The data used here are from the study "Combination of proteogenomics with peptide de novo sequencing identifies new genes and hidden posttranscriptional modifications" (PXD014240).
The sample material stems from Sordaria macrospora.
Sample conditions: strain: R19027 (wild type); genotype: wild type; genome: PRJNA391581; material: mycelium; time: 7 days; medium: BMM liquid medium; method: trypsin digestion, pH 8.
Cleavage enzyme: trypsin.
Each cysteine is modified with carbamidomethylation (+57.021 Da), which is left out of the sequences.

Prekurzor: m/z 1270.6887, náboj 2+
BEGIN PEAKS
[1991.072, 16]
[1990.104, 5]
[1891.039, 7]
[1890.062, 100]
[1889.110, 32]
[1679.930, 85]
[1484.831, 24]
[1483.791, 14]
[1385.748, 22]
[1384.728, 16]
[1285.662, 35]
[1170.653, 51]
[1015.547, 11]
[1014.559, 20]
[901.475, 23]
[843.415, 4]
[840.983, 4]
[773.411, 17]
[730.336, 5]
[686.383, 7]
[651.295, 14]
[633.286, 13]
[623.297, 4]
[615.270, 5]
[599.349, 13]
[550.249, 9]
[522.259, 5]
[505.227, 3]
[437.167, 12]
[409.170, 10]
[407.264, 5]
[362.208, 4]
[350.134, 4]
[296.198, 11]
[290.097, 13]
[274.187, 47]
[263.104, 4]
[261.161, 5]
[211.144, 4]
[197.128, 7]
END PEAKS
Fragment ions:
274.187  y(2)
599.349  y(5)
686.383  y(6)
773.411  y(7)
901.475  y(8)
1014.559  y(9)
1170.653  y(11)
1285.662  y(12)
1384.728  y(13)
1483.791  y(14)
1679.930  y(16)
1890.062  y(18)
290.097  b(3)
437.167  b(4)
550.249  b(5)
651.295  b(6)
633.286  b(6)-H2O
730.336  b(7)-H2O
843.415  b(8)-H2O
409.170  a(4)
623.297  a(6)
197.128  internal-PV
211.144  internal-PL
261.161  internal-FL
263.104  internal-DF
296.198  internal-PVV
350.134  internal-SDF
362.208  internal-FLT
407.264  internal-PLPV
Potential peptides:
1. SSDFLTPLPVVVDGVIQSSPIDVR, probability 0.99
Modifications: none | Chemical formula: C114H186N28O37 | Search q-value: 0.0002 | Protein's organism: Sordaria macrospora | Residues whose order the peaks leave open: S1-D3, P7-L8, P9-V10, G14-V15, P20-D22, V23-R24